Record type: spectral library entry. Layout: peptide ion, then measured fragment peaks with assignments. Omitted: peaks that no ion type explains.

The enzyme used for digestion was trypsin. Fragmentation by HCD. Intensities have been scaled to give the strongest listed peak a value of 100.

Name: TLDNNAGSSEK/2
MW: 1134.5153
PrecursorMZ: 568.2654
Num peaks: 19
86.096 8 immonium L/I
129.102 2 y1-18
147.112 4 y1
187.144 50 a2
215.139 10 b2
217.082 3 internal SE
330.168 2 b3
363.188 3 y3
450.218 2 y4
461.201 2 y9^2+
507.243 10 y5
578.277 6 y6
692.319 6 y7
789.331 2 y8-17
806.365 10 y8
903.381 5 y9-18
904.369 9 y9-17
921.392 100 y9
1034.484 5 y10
ID confidence: firm

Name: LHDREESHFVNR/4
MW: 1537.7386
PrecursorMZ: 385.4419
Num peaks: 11
110.071 66 immonium H
120.080 56 immonium F
175.118 100 y1
272.133 34 y2-17
289.161 36 y2
326.163 20 b5^2+
388.230 77 y3
475.893 46 y11^3+
535.298 87 y4
672.366 24 y5
849.382 18 b7-18
ID confidence: firm

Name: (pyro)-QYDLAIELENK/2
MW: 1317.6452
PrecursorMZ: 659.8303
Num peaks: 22
129.102 26 y1-18
136.075 61 immonium Y
147.112 29 y1
185.128 16 internal LA
201.123 30 internal DL-28
215.139 16 internal IE-28
229.118 15 internal DL
243.135 17 internal IE
244.131 19 y2-17
247.107 21 a2
261.156 48 y2
275.102 28 b2
372.184 27 y3-18
390.129 48 b3
390.195 17 y3
475.219 68 a4
503.214 80 b4
503.284 28 y4
574.253 36 b5
632.325 94 y5
745.407 96 y6
816.444 100 y7
ID confidence: firm

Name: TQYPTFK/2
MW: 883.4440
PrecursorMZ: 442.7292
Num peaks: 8
120.080 46 immonium F
129.101 87 y1-18
130.085 44 y1-17
136.075 96 immonium Y
147.112 40 y1
230.114 100 b2
492.277 94 y4
655.347 83 y5
ID confidence: good

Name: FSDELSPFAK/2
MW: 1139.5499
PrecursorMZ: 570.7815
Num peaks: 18
86.095 24 immonium L/I
120.079 100 immonium F
129.101 10 y1-18
147.112 14 y1
201.120 9 y2-17
207.112 69 a2
218.148 13 y2
235.107 32 b2
316.163 9 internal PFA
332.118 21 b3-18
462.271 62 y4
479.175 12 b4
549.300 43 y5
662.391 39 y6
791.432 29 y7
906.454 85 y8
975.483 12 y9-18
993.486 66 y9
ID confidence: firm